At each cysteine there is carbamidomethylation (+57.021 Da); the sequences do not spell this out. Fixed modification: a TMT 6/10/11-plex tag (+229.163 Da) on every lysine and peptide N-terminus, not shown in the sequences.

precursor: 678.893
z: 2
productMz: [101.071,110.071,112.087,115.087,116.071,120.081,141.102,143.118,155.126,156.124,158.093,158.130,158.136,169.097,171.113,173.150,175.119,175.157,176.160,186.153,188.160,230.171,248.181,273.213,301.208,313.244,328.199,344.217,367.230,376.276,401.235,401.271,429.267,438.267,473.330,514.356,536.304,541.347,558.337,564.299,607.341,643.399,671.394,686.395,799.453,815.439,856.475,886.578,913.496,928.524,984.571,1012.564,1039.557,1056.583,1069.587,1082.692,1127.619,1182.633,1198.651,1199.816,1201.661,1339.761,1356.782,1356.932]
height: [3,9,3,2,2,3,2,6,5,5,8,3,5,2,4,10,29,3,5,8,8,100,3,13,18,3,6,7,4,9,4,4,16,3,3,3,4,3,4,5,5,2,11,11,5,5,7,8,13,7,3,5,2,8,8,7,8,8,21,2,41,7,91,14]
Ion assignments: 101.07 -> immonium Q; 112.09 -> immonium R-NH3; 158.09 -> y(1)-NH3; 175.12 -> y(1); 230.17 -> tag ion; 273.21 -> a(1); 301.21 -> b(1); 328.20 -> y(3)-NH3; 401.27 -> a(2); 429.27 -> b(2); 514.36 -> a(3); 558.34 -> y(6); 643.40 -> a(4); 671.39 -> b(4); 686.40 -> y(7); 799.45 -> b(5); 815.44 -> y(8); 856.48 -> b(6); 913.50 -> b(7); 928.52 -> y(9); 984.57 -> a(8); 1012.56 -> b(8); 1039.56 -> y(10)-NH3; 1056.58 -> y(10); 1069.59 -> b(9); 1356.78 -> prec
Peptide: AQLEQGGVGIR (99%)
Molecular formula: C55[13C]4H102N17[15N]O18
Share of listed intensity explained: 60%
Bond coverage: 10 of 10
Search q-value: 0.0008
Protein match: Coiled-coil and C2 domain-containing protein 1A (CC2D1A, Q6P1N0)
Taxon: Homo sapiens
Neutral mass: 1355.771 Da

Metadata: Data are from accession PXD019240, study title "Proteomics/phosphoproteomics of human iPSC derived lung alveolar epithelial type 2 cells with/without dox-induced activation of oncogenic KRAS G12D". Species sampled: Homo sapiens. Conditions of this sample: strain: iPSC line with NKX2-1 GFP and SFTPC tdTomato reporters; material: iPSC-derived alveolar epithelial type 2 cells; genotype: doxycycline-inducible KRAS G12D in AAVS1; extract: whole proteome; tmt mix: doxycycline vs vehicle. Proteins were digested with trypsin. The mass spectrometer used for acquisition was Q Exactive HF-X. Fragment m/z values are singly charged equivalents where a charge could be assigned, and as recorded otherwise.